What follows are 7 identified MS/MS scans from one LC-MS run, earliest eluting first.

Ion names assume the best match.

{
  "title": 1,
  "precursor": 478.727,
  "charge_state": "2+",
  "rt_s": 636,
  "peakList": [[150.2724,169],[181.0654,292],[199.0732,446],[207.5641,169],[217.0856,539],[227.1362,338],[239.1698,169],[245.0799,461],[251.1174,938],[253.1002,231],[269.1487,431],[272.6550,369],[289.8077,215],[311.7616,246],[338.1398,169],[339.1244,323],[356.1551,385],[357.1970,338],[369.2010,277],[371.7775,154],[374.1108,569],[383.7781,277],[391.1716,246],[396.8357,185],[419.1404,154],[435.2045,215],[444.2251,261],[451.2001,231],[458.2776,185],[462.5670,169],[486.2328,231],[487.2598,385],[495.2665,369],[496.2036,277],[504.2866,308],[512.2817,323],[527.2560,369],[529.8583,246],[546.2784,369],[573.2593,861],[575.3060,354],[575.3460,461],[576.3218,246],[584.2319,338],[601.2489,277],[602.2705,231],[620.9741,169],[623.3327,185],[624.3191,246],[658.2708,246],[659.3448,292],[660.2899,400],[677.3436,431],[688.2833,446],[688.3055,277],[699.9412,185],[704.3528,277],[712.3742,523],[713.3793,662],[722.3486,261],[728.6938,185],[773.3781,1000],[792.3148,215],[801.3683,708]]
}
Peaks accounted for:
- a7, 773.3781
- a5, 573.2593
- b7, 801.3683
- a2, 217.0856
- y6, 712.3742
- b2, 245.0799
- b6, 688.2833
- a6, 660.2899
- y4-17, 495.2665
- b5-17, 584.2319
- y4, 512.2817
- b5, 601.2489
- y5-17, 624.3191
- y5-18, 623.3327
Rank 1: DEAERSLH
Confidence: 90%
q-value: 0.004

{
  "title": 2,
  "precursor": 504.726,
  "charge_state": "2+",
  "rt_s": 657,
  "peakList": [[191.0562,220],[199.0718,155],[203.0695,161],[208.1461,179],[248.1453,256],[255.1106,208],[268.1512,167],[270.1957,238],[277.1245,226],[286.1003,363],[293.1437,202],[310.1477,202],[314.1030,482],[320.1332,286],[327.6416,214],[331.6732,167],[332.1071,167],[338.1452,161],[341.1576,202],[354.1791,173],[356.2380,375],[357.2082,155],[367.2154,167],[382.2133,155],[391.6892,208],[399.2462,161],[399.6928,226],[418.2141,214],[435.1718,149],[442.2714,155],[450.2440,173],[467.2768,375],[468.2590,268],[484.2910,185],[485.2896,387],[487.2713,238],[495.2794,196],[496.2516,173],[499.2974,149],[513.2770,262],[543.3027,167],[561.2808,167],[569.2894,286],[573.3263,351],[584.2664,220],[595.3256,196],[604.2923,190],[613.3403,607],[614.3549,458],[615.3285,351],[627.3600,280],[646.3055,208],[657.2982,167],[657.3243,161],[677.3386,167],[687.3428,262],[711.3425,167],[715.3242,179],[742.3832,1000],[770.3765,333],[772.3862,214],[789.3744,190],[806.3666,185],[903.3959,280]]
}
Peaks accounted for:
- y6-64, 742.3832
- y5-64, 613.3403
- b3-18, 314.1030
- a6, 687.3428
- b5-17, 584.2664
- y6, 806.3666
- b6, 715.3242
- b3, 332.1071
- y5, 677.3386
- b2, 203.0695
Rank 1: DSELRNM(+15.99)Q
Confidence: 90%
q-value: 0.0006

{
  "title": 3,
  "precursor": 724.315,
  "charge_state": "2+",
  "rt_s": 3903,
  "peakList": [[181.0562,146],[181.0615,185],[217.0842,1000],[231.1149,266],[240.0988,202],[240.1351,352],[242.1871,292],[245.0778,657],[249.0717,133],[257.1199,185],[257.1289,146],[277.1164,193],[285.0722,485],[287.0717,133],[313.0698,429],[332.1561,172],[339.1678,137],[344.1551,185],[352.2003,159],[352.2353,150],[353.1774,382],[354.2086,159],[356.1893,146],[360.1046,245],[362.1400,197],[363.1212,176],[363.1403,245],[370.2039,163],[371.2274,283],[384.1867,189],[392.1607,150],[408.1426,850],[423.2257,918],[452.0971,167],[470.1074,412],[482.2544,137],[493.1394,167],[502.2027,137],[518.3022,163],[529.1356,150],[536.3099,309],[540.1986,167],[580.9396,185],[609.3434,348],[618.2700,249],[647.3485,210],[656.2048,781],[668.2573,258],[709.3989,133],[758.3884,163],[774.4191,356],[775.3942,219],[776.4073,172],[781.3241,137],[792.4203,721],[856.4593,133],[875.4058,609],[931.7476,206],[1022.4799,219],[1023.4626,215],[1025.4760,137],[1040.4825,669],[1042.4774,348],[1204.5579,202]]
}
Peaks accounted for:
- a2, 217.0842
- y3, 423.2257
- b3, 408.1426
- b5, 656.2048
- y6, 792.4203
- y8, 1040.4825
- b2, 245.0778
- internal YC[+45.9877]-28, 285.0722
- internal YC[+45.9877], 313.0698
- y6-18, 774.4191
- y4, 536.3099
- internal LK, 242.1871
- internal LKE, 371.2274
- y6-17, 775.3942
- y8-18, 1022.4799
- y8-17, 1023.4626
- y5-17, 647.3485
- y2-18, 277.1164
- internal YC[+45.9877]VQ, 540.1986
- y4-18, 518.3022
- internal C[+45.9877]V, 249.0717
Rank 1: DEYC[+45.9877]VQQLKEF
Confidence: 90%

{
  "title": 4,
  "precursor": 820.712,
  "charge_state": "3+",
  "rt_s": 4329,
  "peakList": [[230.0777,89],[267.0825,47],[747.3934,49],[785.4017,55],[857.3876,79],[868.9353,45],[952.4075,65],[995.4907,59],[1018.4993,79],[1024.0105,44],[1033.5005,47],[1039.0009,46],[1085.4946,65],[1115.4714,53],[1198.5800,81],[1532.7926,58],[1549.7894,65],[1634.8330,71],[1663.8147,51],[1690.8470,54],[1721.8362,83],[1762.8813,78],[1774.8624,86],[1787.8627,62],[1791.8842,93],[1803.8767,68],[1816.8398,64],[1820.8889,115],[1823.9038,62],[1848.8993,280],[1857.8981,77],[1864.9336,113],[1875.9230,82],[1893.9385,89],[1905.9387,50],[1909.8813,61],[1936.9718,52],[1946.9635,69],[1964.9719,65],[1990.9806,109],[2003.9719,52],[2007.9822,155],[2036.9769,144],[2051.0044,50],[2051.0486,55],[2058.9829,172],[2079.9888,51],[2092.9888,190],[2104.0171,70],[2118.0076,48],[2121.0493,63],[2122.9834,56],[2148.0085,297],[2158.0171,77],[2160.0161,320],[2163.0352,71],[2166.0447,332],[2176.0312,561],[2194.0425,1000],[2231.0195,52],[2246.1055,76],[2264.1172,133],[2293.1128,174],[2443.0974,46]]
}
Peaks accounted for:
- b20, 2194.0425
- b20-18, 2176.0312
- a20, 2166.0447
- y18, 2160.0161
- b19, 2092.9888
- b21, 2293.1128
- y17, 2058.9829
- b3, 230.0777
- b16, 1721.8362
- b12, 1198.5800
- b9, 857.3876
- b18^2+, 1018.4993
- b11, 1085.4946
- y8, 952.4075
- y15, 1816.8398
- y9, 1115.4714
- y19, 2231.0195
- y2, 267.0825
Rank 1: DGGATNQGRVEIFYRGQWGTVC[+45.9877]
Confidence: 90%

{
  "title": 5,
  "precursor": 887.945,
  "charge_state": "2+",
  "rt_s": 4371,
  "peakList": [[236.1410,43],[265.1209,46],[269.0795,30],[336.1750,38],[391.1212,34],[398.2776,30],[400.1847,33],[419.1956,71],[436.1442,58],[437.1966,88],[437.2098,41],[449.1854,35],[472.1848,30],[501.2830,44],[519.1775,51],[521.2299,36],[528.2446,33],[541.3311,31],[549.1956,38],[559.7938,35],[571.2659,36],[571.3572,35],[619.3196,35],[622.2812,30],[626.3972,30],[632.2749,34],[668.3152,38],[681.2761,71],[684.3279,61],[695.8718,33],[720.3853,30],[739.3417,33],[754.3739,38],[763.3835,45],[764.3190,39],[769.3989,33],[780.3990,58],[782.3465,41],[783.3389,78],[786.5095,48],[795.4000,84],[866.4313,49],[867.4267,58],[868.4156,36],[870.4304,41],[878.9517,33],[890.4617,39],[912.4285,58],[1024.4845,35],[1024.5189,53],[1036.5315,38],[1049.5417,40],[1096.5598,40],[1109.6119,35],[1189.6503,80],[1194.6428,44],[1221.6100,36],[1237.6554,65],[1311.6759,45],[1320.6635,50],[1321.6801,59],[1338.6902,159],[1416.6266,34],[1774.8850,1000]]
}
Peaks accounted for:
- p, 1774.8850
- b11, 1338.6902
- y4, 437.1966
- y4-18, 419.1956
- b5, 681.2761
- b10, 1237.6554
- b11-17, 1321.6801
- b11-18, 1320.6635
- b6, 782.3465
- b6-18, 764.3190
- b9-18^2+, 559.7938
- b10^2+, 619.3196
- p-18^2+, 878.9517
Rank 1: DIC[+45.9877]FRTLKLTTPTYG
Confidence: 90%

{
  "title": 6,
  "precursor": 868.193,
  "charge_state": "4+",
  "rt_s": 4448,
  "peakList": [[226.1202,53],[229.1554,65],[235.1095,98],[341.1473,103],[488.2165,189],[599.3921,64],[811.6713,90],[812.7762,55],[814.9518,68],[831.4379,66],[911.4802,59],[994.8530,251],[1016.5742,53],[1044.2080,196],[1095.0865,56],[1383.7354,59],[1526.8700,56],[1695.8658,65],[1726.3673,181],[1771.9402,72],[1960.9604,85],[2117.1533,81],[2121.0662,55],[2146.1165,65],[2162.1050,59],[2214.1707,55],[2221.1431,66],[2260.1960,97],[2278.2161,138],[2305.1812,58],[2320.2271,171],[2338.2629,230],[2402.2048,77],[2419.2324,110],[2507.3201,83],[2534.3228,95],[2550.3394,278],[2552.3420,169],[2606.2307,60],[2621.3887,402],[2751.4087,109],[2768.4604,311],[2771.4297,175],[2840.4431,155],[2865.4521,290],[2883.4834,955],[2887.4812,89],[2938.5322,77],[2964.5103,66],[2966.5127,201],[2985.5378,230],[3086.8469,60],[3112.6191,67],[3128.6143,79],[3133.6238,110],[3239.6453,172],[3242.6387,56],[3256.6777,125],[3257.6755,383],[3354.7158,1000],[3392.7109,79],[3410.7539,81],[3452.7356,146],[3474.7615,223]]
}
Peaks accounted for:
- y29, 3354.7158
- y25, 2883.4834
- y23, 2621.3887
- y28, 3257.6755
- y24, 2768.4604
- y25-18, 2865.4521
- y22, 2550.3394
- y26^3+, 994.8530
- y20, 2338.2629
- b4, 488.2165
- y28-18, 3239.6453
- y24-17, 2751.4087
- b3, 341.1473
- y27-17, 3112.6191
- y26-18, 2964.5103
- y2, 229.1554
- y5, 599.3921
- y13-17, 1526.8700
- internal PQ, 226.1202
Rank 1: DPQFVDFAPDSTGEYRTTRPIGTRYLTRPL
Confidence: 90%
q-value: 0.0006

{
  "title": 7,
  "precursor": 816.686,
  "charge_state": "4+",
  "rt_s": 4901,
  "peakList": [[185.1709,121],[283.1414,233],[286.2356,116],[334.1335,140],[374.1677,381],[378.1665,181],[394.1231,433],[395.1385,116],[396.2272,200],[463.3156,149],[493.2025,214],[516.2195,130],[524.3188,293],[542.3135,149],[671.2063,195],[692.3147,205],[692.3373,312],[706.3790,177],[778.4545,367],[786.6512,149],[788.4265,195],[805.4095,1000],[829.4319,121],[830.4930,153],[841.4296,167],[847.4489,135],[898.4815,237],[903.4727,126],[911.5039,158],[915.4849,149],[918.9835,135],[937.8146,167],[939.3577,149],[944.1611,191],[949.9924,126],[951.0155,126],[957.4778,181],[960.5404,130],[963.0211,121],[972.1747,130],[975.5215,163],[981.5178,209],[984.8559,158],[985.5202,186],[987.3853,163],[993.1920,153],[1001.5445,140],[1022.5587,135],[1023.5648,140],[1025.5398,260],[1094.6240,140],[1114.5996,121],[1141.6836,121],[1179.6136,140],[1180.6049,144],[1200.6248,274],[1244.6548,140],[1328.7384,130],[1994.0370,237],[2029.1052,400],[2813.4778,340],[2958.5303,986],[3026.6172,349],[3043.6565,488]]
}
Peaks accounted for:
- b7, 805.4095
- b27-18, 2958.5303
- b3, 394.1231
- b18, 2029.1052
- y8, 778.4545
- internal PGQLK, 524.3188
- b11, 1200.6248
- internal PGQ, 283.1414
- b4, 493.2025
- b6, 692.3147
- internal LPGQ, 396.2272
- internal DYV, 378.1665
- y19-18^2+, 1023.5648
- b21^2+, 1179.6136
- b12, 1328.7384
- b17-17^2+, 949.9924
- b22^3+, 829.4319
Rank 1: DDYVKALPGQLKPFETLLSQNQGGKTFIVG
Confidence: 90%
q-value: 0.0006

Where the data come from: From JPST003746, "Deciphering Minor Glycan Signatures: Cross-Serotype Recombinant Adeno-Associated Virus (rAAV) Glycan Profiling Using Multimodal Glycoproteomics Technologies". The study profiles minor glycan signatures in recombinant adeno-associated virus preparations across serotypes using lectin microarrays and LC-MS/MS glycoproteomics. Runs compare Urtica dioica lectin (UDA) single-step protein-level enrichment with UDA protein/glycopeptide dual enrichment around Asp-N digestion, on vectors of different serotypes including empty capsids. Experimental condition: organism: adeno-associated virus (recombinant vector); strain: AAV serotype 5; material: purified recombinant AAV vector preparation. Proteins were digested with Asp-N. Data were collected on timsTOF fleX MALDI-2.